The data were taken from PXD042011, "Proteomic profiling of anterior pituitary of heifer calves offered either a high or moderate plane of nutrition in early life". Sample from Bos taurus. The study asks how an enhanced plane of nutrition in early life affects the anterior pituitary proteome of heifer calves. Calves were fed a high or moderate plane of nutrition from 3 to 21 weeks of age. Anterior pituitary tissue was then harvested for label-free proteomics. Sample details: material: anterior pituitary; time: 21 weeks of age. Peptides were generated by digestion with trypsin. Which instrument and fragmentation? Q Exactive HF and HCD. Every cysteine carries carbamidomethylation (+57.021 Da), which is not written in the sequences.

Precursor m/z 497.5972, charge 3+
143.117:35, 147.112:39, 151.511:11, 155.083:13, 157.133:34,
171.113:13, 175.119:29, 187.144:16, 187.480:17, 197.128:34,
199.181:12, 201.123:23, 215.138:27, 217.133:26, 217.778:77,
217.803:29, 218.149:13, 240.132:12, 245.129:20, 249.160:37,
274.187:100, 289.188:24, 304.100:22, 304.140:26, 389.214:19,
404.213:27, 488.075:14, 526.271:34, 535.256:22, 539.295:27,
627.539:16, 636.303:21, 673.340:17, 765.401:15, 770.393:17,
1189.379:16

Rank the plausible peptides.
LEKLEELTMDAAK
Chance of being right: 0.99

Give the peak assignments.
147.112: y1, 215.138: a2, 404.213: y4, 289.188: y3, 201.123: y2-NH3, 535.256: y5, 636.303: y6, 218.149: y2

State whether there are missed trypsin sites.
1, on the C-terminal side of K3.

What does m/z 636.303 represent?
Assignment for m/z 636.303: y6, i.e. the last 6 residues (TMDAAK), charge 1+.

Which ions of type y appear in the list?
y1, y2, y3, y4, y5 and y6.

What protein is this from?
Nucleolar protein 56 (NOP56, Q3SZ63), residues 228 to 240 (not unique: other genes encoding it, 1).